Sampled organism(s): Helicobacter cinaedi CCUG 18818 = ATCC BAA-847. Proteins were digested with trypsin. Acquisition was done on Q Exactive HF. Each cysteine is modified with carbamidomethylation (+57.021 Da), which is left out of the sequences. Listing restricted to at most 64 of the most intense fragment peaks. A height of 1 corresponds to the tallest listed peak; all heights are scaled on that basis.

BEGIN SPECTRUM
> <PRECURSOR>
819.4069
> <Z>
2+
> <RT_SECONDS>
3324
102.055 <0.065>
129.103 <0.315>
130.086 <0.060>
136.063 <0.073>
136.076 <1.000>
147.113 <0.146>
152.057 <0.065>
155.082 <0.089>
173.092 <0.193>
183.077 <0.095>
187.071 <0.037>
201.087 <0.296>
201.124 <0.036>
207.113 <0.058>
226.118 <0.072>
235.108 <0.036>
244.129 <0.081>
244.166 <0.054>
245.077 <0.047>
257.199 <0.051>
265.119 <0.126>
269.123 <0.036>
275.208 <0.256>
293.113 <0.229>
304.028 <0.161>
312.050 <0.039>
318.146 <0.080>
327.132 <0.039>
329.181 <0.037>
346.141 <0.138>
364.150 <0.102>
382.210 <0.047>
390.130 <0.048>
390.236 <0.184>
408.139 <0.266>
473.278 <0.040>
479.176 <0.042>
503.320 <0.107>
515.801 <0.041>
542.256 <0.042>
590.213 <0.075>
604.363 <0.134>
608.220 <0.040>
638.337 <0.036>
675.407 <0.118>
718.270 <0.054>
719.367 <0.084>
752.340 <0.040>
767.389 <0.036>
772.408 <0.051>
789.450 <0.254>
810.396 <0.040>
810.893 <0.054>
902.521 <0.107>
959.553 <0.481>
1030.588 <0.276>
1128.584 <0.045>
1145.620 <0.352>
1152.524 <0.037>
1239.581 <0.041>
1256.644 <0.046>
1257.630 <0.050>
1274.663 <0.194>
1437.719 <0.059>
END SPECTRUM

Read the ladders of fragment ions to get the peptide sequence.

The uncharged mass of the precursor at m/z 819.4069 (2+) is 1636.799 Da.

y series, C-terminal residue first, counted from water plus a proton (19.018):
y1 147.113: +128.095 = K
y2 275.208: +128.095 = K
y3 390.236: +115.028 = D
y4 503.320: +113.084 = L/I
y5 604.363: +101.043 = T
y6 675.407: +71.044 = A
y7 789.450: +114.043 = N
y8 902.521: +113.071 = L/I
y9 959.553: +57.032 = G
y10 1030.588: +71.035 = A
y11 1145.620: +115.032 = D
y12 1274.663: +129.043 = E
y13 1437.719: +163.056 = Y
End of the y ladder to MH+: 200.09 = a gap that could be A + E

b ions: N-terminus first, starting mass one proton (1.007):
b2 201.087: +200.080 = a gap that could be A + E
b3 364.150: +163.063 = Y
b5 608.220: +244.070 = a gap that could be D + E, or M(+15.99) + P

Partial sequence: [200.080 Da]YEDAGLNATLDKK. Each L may be isoleucine.

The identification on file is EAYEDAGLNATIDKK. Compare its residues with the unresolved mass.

- EA: calculated 200.080, observed 200.080
Calculated mass 1636.794 Da; observed 1636.799 Da.

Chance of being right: 99%
Identified fragments: 102.055 = a1, 129.103 = y1-H2O, 130.086 = y1-NH3, 136.076 = imm. Y, 147.113 = y1, 173.092 = a2, 183.077 = b2-H2O, 187.071 = int. DA, 201.087 = b2, 207.113 = int. AY-CO, 235.108 = int. AY, 244.129 = int. DK, 245.077 = int. ED, 257.199 = y2-H2O, 265.119 = int. YE-CO, 275.208 = y2, 293.113 = int. YE, 346.141 = b3-H2O, 364.150 = b3, 390.130 = int. YED-H2O, 390.236 = y3, 408.139 = int. YED, 479.176 = int. AYED, 503.320 = y4, 515.801 = y10^2+, 590.213 = b5-H2O, 604.363 = y5, 608.220 = b5, 675.407 = y6, 718.270 = b7-H2O, 719.367 = y13^2+, 789.450 = y7, 810.396 = precursor-H2O^2+, 810.893 = precursor-NH3^2+, 902.521 = y8, 959.553 = y9, 1030.588 = y10, 1128.584 = y11-NH3, 1145.620 = y11, 1256.644 = y12-H2O, 1257.630 = y12-NH3, 1274.663 = y12, 1437.719 = y13